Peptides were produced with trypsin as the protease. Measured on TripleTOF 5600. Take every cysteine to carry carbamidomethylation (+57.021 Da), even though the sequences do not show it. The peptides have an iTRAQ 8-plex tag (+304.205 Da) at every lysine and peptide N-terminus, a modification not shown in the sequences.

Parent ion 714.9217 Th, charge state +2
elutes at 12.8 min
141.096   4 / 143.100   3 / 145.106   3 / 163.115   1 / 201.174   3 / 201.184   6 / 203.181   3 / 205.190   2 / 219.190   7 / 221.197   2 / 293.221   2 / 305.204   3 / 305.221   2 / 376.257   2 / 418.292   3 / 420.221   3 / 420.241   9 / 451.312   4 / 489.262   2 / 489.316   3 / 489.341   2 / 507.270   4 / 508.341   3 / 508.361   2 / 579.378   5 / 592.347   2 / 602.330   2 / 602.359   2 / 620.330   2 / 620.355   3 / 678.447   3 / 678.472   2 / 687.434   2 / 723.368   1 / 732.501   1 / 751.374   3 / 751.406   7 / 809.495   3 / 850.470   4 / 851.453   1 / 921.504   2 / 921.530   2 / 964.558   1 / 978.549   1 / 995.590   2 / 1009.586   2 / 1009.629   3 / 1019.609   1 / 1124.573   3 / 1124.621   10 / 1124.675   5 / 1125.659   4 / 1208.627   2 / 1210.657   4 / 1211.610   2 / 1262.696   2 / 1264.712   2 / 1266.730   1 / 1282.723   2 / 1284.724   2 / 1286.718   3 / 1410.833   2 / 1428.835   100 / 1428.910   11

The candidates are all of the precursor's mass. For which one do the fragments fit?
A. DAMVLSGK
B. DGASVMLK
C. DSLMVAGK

C, i.e. DSLMVAGK.

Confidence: very strong
Identified fragments:
| m/z | ion |
|---|---|
| 420.24 | b1 |
| 451.31 | y1 |
| 489.26 | b2-H2O |
| 507.27 | b2 |
| 508.34 | y2 |
| 579.38 | y3 |
| 620.36 | b3 |
| 678.45 | y4 |
| 751.41 | b4 |
| 809.50 | y5 |
| 850.47 | b5 |
| 921.50 | b6 |
| 1009.59 | y7 |
| 1428.84 | precursor |